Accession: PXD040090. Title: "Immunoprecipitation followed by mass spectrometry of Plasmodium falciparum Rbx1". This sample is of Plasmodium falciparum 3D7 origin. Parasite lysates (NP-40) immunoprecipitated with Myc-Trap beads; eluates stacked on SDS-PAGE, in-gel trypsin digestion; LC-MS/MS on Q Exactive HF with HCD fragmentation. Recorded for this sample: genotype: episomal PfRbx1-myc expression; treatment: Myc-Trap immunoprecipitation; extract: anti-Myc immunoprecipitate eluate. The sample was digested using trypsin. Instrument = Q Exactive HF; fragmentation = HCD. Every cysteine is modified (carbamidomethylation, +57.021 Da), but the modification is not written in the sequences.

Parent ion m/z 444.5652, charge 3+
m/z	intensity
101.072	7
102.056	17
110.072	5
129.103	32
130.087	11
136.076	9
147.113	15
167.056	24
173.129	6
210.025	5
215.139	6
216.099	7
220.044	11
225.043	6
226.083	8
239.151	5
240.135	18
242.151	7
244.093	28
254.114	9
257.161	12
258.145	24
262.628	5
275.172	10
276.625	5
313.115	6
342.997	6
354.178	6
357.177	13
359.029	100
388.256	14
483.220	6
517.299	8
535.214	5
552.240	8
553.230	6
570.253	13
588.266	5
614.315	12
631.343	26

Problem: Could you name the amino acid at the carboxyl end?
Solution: The residue is lysine (K).

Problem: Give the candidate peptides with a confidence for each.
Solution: EKNESINELQK
Certainty: secure, 99%

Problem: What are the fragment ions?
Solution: 101.072 [immonium Q]; 102.056 [a(1)]; 129.103 [y(1)-H2O]; 130.087 [y(1)-NH3]; 147.113 [y(1)]; 240.135 [b(2)-H2O]; 257.161 [y(2)-H2O]; 258.145 [b(2)]; 275.172 [y(2)]; 354.178 [b(3)-H2O]; 357.177 [internal INE]; 388.256 [y(3)]; 483.220 [b(4)-H2O]; 517.299 [y(4)]; 570.253 [b(5)-H2O]; 588.266 [b(5)]; 614.315 [y(5)-NH3]; 631.343 [y(5)]